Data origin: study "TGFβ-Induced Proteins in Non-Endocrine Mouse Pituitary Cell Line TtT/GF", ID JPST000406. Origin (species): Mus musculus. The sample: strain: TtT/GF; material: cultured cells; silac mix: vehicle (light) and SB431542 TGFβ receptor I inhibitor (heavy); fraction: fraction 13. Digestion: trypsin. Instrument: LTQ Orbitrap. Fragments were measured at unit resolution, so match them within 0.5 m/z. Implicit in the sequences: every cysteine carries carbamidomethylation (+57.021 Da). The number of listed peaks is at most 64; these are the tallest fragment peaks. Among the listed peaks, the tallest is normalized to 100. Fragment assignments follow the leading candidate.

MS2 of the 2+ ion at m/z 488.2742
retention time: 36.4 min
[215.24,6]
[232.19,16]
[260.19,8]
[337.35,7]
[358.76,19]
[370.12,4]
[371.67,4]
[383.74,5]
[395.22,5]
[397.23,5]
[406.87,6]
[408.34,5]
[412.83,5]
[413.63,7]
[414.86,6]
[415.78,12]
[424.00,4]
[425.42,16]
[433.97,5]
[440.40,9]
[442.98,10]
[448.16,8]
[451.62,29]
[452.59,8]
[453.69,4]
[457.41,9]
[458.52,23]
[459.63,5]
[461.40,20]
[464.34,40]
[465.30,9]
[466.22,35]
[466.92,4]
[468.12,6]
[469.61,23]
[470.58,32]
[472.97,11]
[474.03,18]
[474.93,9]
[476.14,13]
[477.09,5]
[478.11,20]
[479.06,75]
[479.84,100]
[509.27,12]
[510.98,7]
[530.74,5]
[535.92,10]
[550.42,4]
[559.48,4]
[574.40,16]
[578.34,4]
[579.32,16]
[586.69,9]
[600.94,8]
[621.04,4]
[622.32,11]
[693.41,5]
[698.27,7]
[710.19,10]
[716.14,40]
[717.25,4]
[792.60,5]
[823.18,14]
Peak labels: a2 (232.19), y6^2+ (358.76), b3 (397.23), y4-18 (448.16), y4 (466.22), parent-18^2+ (479.06), y5 (579.32), y6-18 (698.27), b6 (710.19), y6 (716.14), y6 iso1 (717.25), b7 (823.18)
Candidate: CVHLEALK[Label:13C(6)]
Probability correct: 0.99
Also possible: none
Modified residues: a heavy SILAC label on K8 | Molecular formula: C36[13C]6H72N12O12S | Error: +2.4 ppm | Matched intensity: 29% | Backbone bonds with an ion: 5 of 7 | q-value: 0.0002 | Species: Mus musculus | Measured neutral mass: 974.534 Da | Order not fixed by the main ion series: C1-V2, E5-A6